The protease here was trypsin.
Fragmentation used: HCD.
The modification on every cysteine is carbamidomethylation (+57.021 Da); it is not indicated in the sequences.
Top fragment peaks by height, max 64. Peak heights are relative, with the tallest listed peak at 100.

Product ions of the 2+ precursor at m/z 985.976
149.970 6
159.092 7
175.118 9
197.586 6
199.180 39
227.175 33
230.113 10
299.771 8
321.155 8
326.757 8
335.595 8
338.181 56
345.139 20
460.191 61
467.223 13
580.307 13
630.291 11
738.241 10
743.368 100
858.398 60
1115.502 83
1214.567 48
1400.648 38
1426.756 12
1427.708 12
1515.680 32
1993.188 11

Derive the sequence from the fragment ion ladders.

Precursor m/z = 985.976, charge = 2+, neutral mass = 1969.937 Da.

In the y series, reading runs from the C-terminus and begins at water plus a proton (19.018):
y1 175.118: +156.100 = R
y2 338.181: +163.063 = Y
y3 467.223: +129.042 = E
y4 580.307: +113.084 = L/I
y5 743.368: +163.061 = Y
y6 858.398: +115.030 = perhaps D
y8 1115.502: +257.104 = maybe A + W, or E + Q; order not shown
y9 1214.567: +99.065 = V
y10 1400.648: +186.081 = W
y11 1515.680: +115.032 = D
From the last y ion up to MH+: 455.26 = an unresolved gap

Sequence with mass gaps: [gap 455.26]DWV[gap 257.104][gap 115.030]YLEYR. L = Leu or Ile.

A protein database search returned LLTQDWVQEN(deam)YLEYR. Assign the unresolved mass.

LLTQ weighs 455.274, for the gap of 455.26.
QE weighs 257.101, for the gap of 257.104.
N(deam) weighs 115.027, for the gap of 115.030.
Calculated mass 1969.942 Da; observed 1969.937 Da.

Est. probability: 0.99
Peak labels: 175.12 [y1 +R], 338.18 [y2 +Y], 467.22 [y3 +E], 580.31 [y4 +L], 743.37 [y5 +Y], 858.40 [y6 +N(deam)], 1115.50 [y8 +QE], 1214.57 [y9 +V], 1400.65 [y10 +W], 1515.68 [y11 +D], 227.18 [b2 +LL], 321.16 [y2-NH3], 199.18 [a2], 230.11 [int TQ], 345.14 [int TQD], 159.09 [immonium W]